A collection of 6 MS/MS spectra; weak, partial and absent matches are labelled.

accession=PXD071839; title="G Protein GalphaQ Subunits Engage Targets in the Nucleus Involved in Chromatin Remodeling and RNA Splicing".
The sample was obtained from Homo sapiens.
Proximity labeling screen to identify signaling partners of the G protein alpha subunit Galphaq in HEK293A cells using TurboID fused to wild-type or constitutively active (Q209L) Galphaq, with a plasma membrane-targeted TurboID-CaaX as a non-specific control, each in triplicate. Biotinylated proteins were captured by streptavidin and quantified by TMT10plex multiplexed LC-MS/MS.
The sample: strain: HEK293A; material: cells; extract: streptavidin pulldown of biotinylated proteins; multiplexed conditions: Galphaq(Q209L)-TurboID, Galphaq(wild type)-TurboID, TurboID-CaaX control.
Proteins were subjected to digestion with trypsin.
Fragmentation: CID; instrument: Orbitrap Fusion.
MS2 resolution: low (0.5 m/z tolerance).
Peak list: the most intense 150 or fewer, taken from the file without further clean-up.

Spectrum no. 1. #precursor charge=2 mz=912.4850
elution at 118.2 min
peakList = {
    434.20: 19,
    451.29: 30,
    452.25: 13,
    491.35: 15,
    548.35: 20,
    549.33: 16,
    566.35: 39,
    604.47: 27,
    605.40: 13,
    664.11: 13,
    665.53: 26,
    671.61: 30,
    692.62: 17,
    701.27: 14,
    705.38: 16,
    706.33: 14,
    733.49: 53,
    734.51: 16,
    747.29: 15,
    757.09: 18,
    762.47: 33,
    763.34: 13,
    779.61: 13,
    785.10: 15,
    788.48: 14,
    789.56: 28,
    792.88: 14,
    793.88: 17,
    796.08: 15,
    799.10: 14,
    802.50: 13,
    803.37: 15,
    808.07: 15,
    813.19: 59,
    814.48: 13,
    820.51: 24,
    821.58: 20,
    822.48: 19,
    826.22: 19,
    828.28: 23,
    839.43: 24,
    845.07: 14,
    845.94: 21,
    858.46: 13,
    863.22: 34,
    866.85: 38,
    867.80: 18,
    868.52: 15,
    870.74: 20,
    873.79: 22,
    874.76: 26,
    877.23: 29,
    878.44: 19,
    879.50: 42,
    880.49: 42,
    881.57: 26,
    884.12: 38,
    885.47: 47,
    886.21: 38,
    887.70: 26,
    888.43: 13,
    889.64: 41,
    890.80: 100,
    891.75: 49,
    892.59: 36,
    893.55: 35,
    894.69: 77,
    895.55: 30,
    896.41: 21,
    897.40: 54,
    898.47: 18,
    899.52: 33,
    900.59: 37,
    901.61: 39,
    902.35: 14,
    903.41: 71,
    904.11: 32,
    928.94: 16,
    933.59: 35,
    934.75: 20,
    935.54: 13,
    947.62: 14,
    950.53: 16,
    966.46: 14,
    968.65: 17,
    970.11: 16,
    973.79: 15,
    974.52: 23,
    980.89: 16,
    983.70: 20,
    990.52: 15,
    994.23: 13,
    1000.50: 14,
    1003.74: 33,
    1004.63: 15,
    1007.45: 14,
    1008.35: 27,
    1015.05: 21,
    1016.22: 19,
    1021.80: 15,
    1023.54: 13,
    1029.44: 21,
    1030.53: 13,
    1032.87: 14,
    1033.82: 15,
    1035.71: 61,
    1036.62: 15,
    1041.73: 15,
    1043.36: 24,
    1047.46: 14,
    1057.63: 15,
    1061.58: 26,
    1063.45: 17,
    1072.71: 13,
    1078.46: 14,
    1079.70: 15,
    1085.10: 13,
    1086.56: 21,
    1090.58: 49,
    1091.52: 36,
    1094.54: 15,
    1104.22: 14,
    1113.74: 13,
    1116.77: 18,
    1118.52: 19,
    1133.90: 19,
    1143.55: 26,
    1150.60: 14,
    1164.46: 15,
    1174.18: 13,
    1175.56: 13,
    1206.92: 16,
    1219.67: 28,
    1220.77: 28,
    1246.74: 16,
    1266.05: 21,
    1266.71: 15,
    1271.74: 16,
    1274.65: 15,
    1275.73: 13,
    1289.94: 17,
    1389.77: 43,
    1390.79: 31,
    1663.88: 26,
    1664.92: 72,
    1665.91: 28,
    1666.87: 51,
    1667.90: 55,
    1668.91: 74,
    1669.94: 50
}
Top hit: [TMTpro]-EGLESLQGGVC[Carbamidomethyl]LTR isolated at M+1
Confidence: high, 99%
Calculated monoisotopic mass: 1821.9579 Da
Order taken from the database: C11-R14
Assignments:
y6: 705.38
y7: 762.47
y8: 890.80
y9: 1003.74
y10: 1090.58
y11: 1219.67
y13: 1389.77
b1: 434.20
b2: 491.35
b3: 604.47
b4: 733.49
b5: 820.51
b6: 933.59
b7: 1061.58
b8: 1118.52
b9: 1175.56
b10: 1274.65
b5-H2O: 802.50
p-H2O^2+: 903.41
b3 isotope: 605.40
b4 isotope: 734.51
y7 isotope: 763.34
y8 isotope: 891.75
b6 isotope: 934.75
y9 isotope: 1004.63
y10 isotope: 1091.52
b10 isotope: 1275.73
y13 isotope: 1390.79

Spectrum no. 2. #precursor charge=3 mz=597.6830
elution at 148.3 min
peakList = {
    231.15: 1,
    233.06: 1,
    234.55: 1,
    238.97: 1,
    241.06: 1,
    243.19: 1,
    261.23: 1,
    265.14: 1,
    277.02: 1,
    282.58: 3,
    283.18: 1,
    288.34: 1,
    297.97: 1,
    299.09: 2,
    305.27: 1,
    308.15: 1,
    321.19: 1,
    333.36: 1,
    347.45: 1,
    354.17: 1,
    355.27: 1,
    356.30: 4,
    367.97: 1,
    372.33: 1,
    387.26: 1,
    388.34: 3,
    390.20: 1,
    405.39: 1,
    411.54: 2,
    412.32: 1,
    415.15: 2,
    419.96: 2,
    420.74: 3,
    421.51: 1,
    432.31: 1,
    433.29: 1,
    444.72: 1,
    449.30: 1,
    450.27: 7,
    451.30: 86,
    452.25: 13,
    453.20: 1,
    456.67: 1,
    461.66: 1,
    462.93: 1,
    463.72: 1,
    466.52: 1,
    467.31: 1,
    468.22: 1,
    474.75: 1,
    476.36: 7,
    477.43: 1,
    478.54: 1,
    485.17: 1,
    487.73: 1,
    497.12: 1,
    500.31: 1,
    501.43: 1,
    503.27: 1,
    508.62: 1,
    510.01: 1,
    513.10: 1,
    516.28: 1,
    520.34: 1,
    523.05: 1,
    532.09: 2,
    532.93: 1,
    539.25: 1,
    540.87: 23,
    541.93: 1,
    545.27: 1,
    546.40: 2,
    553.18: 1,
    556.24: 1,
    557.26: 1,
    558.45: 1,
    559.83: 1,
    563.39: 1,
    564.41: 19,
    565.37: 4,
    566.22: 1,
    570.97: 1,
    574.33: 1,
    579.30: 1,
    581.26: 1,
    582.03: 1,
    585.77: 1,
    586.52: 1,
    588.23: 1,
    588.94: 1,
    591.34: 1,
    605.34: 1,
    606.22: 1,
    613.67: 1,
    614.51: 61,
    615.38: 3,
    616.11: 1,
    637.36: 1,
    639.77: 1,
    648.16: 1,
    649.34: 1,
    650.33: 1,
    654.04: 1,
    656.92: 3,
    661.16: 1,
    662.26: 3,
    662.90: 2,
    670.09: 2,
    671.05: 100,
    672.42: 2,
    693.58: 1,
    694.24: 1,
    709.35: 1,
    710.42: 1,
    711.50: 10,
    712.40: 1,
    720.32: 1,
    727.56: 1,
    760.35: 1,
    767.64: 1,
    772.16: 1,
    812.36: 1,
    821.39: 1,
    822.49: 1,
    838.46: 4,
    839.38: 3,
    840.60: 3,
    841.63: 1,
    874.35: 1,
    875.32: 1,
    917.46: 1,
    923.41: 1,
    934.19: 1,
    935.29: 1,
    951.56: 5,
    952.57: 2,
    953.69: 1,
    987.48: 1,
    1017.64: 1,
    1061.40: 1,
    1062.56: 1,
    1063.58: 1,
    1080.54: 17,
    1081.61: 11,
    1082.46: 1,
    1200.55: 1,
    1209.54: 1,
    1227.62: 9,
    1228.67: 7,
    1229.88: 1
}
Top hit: [TMTpro]-DGSFLQQFLK[TMTpro]
Confidence: high, 99%
Calculated monoisotopic mass: 1790.0224 Da
Precursor mass error: +2.7 ppm
Order taken from the database: D1-Q7
Assignments:
y1: 451.30
y2: 564.41
y3: 711.50
b9^2+: 671.05
y6^2+ or b7^2+: 540.87
y7^2+ or b8^2+: 614.51
b7 or y6: 1080.54
b8 or y7: 1227.62
y1 isotope: 452.25
y2 isotope: 565.37
y3 isotope: 712.40

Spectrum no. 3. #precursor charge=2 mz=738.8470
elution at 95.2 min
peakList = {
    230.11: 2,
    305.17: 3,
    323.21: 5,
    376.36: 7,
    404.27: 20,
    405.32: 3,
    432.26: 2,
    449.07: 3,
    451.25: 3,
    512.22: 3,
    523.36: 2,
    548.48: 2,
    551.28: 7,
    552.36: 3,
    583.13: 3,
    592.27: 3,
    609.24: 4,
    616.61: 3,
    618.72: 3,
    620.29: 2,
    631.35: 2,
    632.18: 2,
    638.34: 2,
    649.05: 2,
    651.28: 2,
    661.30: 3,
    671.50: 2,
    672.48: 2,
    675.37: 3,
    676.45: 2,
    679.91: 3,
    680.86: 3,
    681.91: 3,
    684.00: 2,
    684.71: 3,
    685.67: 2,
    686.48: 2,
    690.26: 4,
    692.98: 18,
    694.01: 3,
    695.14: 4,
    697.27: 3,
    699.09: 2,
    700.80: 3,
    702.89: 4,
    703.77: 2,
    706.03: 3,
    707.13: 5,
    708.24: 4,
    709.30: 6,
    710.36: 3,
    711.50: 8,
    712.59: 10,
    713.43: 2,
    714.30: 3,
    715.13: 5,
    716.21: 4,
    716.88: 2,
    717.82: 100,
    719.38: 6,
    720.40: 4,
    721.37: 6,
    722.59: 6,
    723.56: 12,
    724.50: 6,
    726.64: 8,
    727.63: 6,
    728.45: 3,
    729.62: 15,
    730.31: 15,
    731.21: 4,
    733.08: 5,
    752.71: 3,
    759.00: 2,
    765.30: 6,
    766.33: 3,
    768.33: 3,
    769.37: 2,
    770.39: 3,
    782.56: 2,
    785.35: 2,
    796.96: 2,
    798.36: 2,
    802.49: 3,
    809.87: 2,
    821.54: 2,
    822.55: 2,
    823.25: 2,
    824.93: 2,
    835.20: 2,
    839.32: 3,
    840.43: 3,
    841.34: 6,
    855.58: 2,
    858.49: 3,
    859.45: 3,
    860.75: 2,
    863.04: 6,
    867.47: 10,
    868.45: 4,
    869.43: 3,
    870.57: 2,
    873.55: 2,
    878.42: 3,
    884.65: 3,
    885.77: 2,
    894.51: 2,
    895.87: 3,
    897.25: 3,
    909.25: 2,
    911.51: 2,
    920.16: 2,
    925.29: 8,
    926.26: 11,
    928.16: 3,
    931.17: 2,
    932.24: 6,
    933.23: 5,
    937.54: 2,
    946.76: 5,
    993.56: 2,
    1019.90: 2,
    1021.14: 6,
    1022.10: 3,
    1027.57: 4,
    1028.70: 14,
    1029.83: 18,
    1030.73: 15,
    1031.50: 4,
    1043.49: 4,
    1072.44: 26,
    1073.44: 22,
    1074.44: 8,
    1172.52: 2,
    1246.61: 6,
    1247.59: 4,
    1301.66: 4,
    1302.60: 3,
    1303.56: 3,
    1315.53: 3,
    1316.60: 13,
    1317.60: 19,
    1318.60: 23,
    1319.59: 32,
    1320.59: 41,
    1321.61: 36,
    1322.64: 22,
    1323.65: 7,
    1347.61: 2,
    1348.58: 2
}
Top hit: [TMTpro]-VFC[Carbamidomethyl]GVC[Carbamidomethyl]C[Carbamidomethyl]NR isolated at M+1
Confidence: fairly high, 90%
Calculated monoisotopic mass: 1474.6804 Da
Order taken from the database: C7-N8
Assignments:
y4: 609.24
y6: 765.30
y7: 925.29
y8: 1072.44
b1: 404.27
b2: 551.28
b3: 711.50
b4: 768.33
b5: 867.47
b6: 1027.57
b8: 1301.66
a1: 376.36
a2: 523.36
p-H2O^2+: 729.62
p-NH3^2+: 730.31
b1 isotope: 405.32
b2 isotope: 552.36
y6 isotope: 766.33
b5 isotope: 868.45
b8 isotope: 1302.60

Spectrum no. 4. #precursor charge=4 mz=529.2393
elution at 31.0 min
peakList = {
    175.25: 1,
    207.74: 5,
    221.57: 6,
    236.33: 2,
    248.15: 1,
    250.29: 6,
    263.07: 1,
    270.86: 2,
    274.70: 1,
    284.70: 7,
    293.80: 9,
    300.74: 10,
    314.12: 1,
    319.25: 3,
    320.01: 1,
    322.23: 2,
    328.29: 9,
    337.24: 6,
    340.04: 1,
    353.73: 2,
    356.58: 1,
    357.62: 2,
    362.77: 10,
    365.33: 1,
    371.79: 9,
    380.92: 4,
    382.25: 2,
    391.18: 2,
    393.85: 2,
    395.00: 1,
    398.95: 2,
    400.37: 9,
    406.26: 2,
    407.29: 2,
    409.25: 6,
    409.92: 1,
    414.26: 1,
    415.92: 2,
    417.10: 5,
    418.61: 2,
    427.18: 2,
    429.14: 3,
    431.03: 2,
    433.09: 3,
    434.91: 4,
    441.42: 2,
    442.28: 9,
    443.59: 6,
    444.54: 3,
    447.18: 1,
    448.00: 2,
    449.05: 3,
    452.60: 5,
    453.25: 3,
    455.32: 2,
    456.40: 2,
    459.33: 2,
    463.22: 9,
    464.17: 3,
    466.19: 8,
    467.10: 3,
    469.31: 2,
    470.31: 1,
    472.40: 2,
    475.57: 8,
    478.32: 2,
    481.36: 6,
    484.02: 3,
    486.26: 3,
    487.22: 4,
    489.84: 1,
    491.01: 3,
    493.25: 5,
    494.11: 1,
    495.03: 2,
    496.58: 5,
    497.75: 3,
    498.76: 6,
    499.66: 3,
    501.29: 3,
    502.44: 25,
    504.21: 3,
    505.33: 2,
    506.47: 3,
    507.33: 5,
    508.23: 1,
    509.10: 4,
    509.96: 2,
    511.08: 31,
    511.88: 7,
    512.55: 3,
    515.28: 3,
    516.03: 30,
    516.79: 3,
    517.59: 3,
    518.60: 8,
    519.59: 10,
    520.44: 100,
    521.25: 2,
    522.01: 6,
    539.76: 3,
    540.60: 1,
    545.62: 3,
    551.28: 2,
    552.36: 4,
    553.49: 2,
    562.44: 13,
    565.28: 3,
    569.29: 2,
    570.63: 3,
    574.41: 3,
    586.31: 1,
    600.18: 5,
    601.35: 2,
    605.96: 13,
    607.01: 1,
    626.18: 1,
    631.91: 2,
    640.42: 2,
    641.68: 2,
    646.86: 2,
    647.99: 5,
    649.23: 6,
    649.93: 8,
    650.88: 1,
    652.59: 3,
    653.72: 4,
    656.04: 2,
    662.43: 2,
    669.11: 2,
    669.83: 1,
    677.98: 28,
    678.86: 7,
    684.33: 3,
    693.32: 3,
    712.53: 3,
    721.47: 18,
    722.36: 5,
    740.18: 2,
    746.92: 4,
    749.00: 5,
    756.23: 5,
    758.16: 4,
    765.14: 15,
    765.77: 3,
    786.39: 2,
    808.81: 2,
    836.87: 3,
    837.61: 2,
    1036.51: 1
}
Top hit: [TMTpro]-HGSSSGSSSSYGQ[Deamidated]HGSGSR
Confidence: fairly high, 95%
Calculated monoisotopic mass: 2112.9381 Da
Precursor mass error: -4.7 ppm
Order taken from the database: G2-S3, G6-S7, S10-Q13, G15-S16, G17-R19
Assignments:
y3: 319.25
y5: 463.22
y6^2+: 300.74
y10^2+: 518.60
y11^2+: 562.44
y12^2+: 605.96
y14^2+: 677.98
y15^2+: 721.47
y16^2+: 765.14
b1: 442.28
b3^2+: 293.80
b6-H2O^2+: 400.37
y9^2+ or y15-H2O^3+: 475.57
y5 isotope: 464.17

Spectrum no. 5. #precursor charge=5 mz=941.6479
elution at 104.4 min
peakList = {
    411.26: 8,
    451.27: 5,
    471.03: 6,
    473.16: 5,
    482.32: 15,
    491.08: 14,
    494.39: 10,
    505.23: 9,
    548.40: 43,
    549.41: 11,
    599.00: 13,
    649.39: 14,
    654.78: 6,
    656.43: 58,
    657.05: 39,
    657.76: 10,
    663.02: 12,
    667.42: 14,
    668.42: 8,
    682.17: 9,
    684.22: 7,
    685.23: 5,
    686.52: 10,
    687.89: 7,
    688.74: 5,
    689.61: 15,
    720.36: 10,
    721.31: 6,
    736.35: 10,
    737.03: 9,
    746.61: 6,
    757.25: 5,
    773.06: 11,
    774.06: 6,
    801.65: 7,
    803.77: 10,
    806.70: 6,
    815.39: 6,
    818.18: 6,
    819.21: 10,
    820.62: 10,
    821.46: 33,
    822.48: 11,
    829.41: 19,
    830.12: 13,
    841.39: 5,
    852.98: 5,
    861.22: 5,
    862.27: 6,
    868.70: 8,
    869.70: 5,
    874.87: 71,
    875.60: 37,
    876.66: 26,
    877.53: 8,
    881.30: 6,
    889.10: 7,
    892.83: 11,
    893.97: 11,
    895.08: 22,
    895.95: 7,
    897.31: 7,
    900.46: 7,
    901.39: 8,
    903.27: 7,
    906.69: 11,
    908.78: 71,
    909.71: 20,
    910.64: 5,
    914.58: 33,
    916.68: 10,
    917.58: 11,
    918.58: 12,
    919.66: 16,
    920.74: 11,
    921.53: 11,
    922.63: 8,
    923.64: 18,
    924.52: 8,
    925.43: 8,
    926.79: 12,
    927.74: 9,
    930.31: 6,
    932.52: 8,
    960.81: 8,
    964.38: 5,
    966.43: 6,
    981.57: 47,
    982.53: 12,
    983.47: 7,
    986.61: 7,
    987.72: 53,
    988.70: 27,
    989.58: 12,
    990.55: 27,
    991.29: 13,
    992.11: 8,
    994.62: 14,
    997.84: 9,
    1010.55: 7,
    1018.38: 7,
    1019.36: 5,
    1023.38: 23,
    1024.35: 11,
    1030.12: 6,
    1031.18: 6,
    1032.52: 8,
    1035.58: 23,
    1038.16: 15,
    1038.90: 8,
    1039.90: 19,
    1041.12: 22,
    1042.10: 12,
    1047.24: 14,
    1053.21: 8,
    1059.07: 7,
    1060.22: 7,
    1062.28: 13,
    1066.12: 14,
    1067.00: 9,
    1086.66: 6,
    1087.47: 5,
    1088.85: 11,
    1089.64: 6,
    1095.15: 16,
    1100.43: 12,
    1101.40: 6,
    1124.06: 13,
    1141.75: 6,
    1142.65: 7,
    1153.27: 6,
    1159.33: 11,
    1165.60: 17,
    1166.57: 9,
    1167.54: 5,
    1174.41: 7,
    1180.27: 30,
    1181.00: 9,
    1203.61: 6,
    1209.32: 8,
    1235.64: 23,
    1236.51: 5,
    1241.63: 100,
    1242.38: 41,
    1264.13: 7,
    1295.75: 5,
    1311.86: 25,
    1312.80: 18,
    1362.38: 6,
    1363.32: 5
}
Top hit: [TMTpro]-SQEATC[Carbamidomethyl]PSPASSGASQETPNEC[Carbamidomethyl]SDDFGEFQSEK[TMTpro]PK[TMTpro] isolated at M+2
Confidence: medium, 75%
Alternatives: [TMTpro]-SQEATC[Carbamidomethyl]PSPASSGASQETPN[Deamidated]EC[Carbamidomethyl]SDDFGEFQSEK[TMTpro]PK[TMTpro] isolated at M+1 (very low, 15%); [TMTpro]-SQEATC[Carbamidomethyl]PSPASSGASQETPNEC[Carbamidomethyl]SDDFGEFQ[Deamidated]SEK[TMTpro]PK[TMTpro] isolated at M+1 (very low, 5%)
Assignments for the leading candidate:
y1: 451.27
y2: 548.40
y17^2+: 1311.86
y17^3+: 874.87
y18^3+: 908.78
y27^3+: 1180.27
y29^3+: 1241.63
b3: 649.39
b4: 720.36
b5: 821.46
b6: 981.57
b8: 1165.60
b17^2+: 990.55
y2 isotope: 549.41
b5 isotope: 822.48
b6 isotope: 982.53
b8 isotope: 1166.57

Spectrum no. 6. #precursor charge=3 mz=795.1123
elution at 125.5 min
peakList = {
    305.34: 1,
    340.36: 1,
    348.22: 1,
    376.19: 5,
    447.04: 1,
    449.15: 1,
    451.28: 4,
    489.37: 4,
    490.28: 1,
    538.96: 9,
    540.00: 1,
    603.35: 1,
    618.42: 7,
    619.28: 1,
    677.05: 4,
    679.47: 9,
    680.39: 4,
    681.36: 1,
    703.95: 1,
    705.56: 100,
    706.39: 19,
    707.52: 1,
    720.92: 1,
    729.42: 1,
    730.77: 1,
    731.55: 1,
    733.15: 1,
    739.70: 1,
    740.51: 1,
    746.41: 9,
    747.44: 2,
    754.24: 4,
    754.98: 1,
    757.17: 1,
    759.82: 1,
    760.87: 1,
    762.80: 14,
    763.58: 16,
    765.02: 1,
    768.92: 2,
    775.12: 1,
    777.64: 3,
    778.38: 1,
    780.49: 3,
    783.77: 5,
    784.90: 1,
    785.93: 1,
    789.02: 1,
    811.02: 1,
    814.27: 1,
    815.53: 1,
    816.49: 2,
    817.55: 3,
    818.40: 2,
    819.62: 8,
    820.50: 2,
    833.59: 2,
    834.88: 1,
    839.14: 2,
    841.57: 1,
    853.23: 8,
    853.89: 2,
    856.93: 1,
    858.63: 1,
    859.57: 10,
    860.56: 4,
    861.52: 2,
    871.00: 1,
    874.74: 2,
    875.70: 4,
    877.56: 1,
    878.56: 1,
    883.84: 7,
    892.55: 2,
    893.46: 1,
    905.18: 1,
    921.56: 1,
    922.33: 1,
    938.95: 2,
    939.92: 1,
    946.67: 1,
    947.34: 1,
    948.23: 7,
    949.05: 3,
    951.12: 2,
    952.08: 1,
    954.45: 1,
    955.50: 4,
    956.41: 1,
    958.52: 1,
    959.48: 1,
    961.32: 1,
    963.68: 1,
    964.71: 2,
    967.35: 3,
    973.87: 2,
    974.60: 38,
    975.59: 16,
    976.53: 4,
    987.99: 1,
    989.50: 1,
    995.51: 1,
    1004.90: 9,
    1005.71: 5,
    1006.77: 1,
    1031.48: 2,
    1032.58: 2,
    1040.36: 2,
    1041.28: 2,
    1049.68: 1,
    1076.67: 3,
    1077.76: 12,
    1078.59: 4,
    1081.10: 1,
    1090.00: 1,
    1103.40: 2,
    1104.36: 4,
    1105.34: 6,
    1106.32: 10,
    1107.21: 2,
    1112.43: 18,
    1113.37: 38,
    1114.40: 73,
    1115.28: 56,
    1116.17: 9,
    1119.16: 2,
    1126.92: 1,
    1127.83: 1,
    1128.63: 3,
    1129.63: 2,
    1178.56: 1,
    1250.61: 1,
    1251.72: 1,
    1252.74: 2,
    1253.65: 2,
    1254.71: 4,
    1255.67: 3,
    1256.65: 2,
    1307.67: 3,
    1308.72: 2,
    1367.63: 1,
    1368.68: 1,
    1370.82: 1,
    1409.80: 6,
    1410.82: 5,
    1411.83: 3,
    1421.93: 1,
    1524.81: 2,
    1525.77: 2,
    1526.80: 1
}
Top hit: [TMTpro]-ALEQLN[Deamidated]GFELAGRPMK[TMTpro]
Confidence: high, 99%
Calculated monoisotopic mass: 2382.3226 Da
Precursor mass error: -3.2 ppm
Order taken from the database: F8-E9, L10-A11, G12-R13, P14-M15
Assignments:
y1: 451.28
y3: 679.47
y5: 892.55
y7: 1076.67
y7^2+: 538.96
y9^2+: 677.05
y10: 1409.80
y10^2+: 705.56
y11: 1524.81
y11^2+: 762.80
y12^2+: 819.62
y14^2+: 948.23
y15^2+: 1004.90
b1: 376.19
b2: 489.37
b3: 618.42
b5: 859.57
b6: 974.60
b7: 1031.48
b9: 1307.67
b13^2+: 853.23
y4-H2O: 817.55
b4 or b11^2+: 746.41
b2 isotope: 490.28
b3 isotope: 619.28
y3 isotope: 680.39
b5 isotope: 860.56
y5 isotope: 893.46
b6 isotope: 975.59
b7 isotope: 1032.58
b9 isotope: 1308.72
y10 isotope: 1410.82
y11 isotope: 1525.77